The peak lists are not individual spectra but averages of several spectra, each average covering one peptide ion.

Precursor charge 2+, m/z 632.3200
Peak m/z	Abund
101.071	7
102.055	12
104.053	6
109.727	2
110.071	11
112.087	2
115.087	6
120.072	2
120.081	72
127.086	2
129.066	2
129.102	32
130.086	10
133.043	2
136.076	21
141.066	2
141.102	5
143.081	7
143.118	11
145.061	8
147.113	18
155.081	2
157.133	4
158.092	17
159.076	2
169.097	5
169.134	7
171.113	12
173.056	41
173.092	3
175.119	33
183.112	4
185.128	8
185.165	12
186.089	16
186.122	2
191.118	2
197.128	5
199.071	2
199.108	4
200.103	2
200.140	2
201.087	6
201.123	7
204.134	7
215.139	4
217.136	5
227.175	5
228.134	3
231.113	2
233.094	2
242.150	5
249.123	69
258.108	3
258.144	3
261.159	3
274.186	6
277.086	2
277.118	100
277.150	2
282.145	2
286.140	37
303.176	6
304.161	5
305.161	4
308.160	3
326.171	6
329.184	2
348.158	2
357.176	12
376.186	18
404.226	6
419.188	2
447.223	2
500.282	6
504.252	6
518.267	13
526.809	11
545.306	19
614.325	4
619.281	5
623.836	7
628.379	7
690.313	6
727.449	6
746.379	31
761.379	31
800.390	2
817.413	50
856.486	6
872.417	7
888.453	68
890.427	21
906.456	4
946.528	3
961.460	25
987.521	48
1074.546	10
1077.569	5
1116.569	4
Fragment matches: 175.119 y1 +R, 303.176 y2 +Q, 404.226 y3 +T, 817.413 y7, 888.453 y8 +A, 987.521 y9 +V, 1116.569 y10 +E, 277.118 b2 +FE, 376.186 b3 +V, 447.223 b4 +A, 961.460 b9, 158.092 y1-NH3, 614.325 y5-NH3, 800.390 y7-NH3, 249.123 a2, 115.087 int AA-CO, 143.081 int AA, 143.118 int VA-CO, 171.113 int VA, 200.140 int LN-CO, 228.134 int LN, 242.150 int VAA, 258.108 int AAD, 329.184 int LNT, 357.176 int VAAD, 101.071 imm(Q), 102.055 imm(E), 112.087 imm(R-NH3), 120.081 imm(F)
Match: FEVAADLNTQR
Probability: 99%
Mods: none
Calculated monoisotopic mass: 1262.6255 Da
Bond coverage: 7 of 10
Species: Escherichia coli
Residues the ladder does not order: A5-N8

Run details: Species: Escherichia coli. Spectra were acquired by HCD fragmentation.